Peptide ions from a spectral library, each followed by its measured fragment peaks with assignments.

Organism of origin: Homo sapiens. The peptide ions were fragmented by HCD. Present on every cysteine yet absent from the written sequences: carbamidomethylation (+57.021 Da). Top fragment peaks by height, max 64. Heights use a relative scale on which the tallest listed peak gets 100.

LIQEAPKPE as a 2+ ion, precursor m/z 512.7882
  110.07;4%
  113.07;3%
  129.10;20%
  131.12;2%
  136.08;4%
  141.10;2% (internal AP-28)
  143.12;2%
  147.11;2%
  169.10;4% (internal AP)
  195.08;2%
  199.18;100% (a2)
  212.10;2%
  213.09;3%
  225.12;2%
  226.16;95% (internal PK)
  227.18;21% (b2)
  230.11;5% (internal QE-28)
  235.63;8% (y4^2+)
  240.10;5% (internal QE-18)
  241.08;9%
  242.15;9% (internal IQ)
  245.11;63% (y2)
  249.16;2%
  258.11;12% (internal QE)
  270.15;1%
  271.15;7% (y5^2+)
  284.12;4%
  297.19;17% (internal APK)
  311.14;6% (internal QEA-18)
  312.12;7%
  317.17;3%
  326.18;2%
  329.15;10% (internal QEA)
  355.23;9% (b3)
  371.19;4% (internal IQE)
  373.21;13% (y3)
  381.69;3%
  382.19;2%
  390.70;63% (y7-18^2+)
  399.70;7% (y7^2+)
  409.17;2%
  413.72;3%
  442.23;3% (internal IQEA)
  461.24;2%
  470.26;49% (y4)
  479.25;2%
  484.28;3% (b4)
  536.28;8%
  537.28;3%
  541.30;32% (y5)
  554.29;3%
  555.31;1% (b5)
  630.31;2%
  634.32;2%
  645.77;1%
  646.25;2%
  652.33;13% (y6-18)
  670.34;24% (y6)
  747.37;5%
  780.39;17% (y7-18)
  781.37;49% (y7-17)
  798.40;31% (y7)
  910.43;2%
  911.48;6% (y8)
Assignment confidence: 0.99

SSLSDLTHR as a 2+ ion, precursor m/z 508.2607
  110.07;8% (imm(H))
  124.08;3%
  124.34;3%
  129.07;4%
  129.10;4%
  136.08;6%
  146.06;10%
  147.08;8% (a2)
  158.09;5% (y1-17)
  173.13;9% (internal SL-28)
  174.05;9%
  175.07;10% (b2)
  175.12;32% (y1)
  177.04;4%
  187.16;4%
  201.12;6% (internal SL)
  202.16;5%
  213.15;5%
  216.13;7%
  250.49;6%
  270.14;7% (b3-18)
  276.17;31%
  297.53;6%
  312.18;7% (y2)
  393.64;7%
  393.86;6%
  407.74;8%
  413.23;9% (y3)
  502.27;7%
  506.21;7%
  526.31;32% (y4)
  641.34;30% (y5)
  728.36;100% (y6)
  841.45;30% (y7)
Assignment confidence: 0.99

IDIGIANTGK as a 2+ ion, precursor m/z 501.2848
  70.07;20%
  72.08;27%
  74.06;8% (imm(T))
  84.04;4%
  84.08;9% (imm(K-17))
  86.10;100% (imm(L/I))
  87.06;6% (imm(N))
  88.04;2% (imm(D))
  101.07;2%
  102.06;6%
  110.07;9%
  120.08;12%
  129.10;13% (y1-18)
  130.07;2%
  130.09;4% (y1-17)
  136.08;12%
  143.12;3% (internal IG-28)
  147.11;7% (y1)
  159.09;4%
  166.06;3%
  171.11;3% (internal IG)
  173.13;12%
  175.12;6%
  183.11;4%
  183.15;6%
  185.16;2%
  197.13;4%
  201.12;18% (a2)
  204.13;2% (y2)
  211.14;3%
  214.12;2%
  215.14;3%
  216.10;2% (internal NT)
  217.13;3%
  229.12;13% (b2)
  245.13;2%
  249.10;2%
  260.20;3%
  286.14;4% (internal DIG)
  305.18;4% (y3)
  336.19;2%
  345.19;3%
  365.17;2%
  399.22;4% (b4)
  419.22;5% (y4)
  427.24;10%
  440.32;2%
  480.33;2%
  490.26;9% (y5)
  491.76;3%
  552.31;4%
  603.35;4% (y6)
  609.37;2%
  626.32;2%
  643.34;3% (y7-17)
  660.37;18% (y7)
  664.35;2%
  729.33;3%
  752.43;2%
  756.43;6% (y8-17)
  760.43;2%
  773.45;9% (y8)
  853.48;2%
  888.48;7% (y9)
Assignment confidence: 0.99

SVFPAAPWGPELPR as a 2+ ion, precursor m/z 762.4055
  120.08;43% (imm(F))
  122.08;2%
  126.81;2%
  141.10;7%
  159.11;14% (a2)
  169.10;19% (b2-18)
  173.09;2%
  175.12;4% (y1)
  183.15;3%
  185.16;3%
  186.12;2%
  187.11;19% (b2)
  213.16;16%
  240.13;32% (internal PAA)
  243.01;2%
  245.13;2% (internal FP)
  255.14;2% (y2-17)
  258.14;2%
  261.97;2%
  266.15;2%
  272.17;6% (y2)
  312.23;13%
  316.17;12% (b3-18)
  334.17;3% (b3)
  359.21;6%
  385.25;3% (y3)
  387.20;11% (internal FPAA)
  476.25;15% (y8^2+)
  511.77;7% (y9^2+)
  512.28;11%
  539.77;3%
  555.29;3% (b6-18)
  573.30;4% (b6)
  595.82;21% (y11^2+)
  611.35;6% (y5)
  668.37;19% (y6)
  669.36;19% (y12^2+)
  736.54;2%
  854.45;6% (y7)
  855.44;4%
  906.43;3%
  951.50;100% (y8)
  952.32;2%
  1022.54;10% (y9)
  1034.60;2%
  1093.56;10% (y10)
  1114.54;10%
  1167.85;2%
  1190.64;37% (y11)
Assignment confidence: 0.99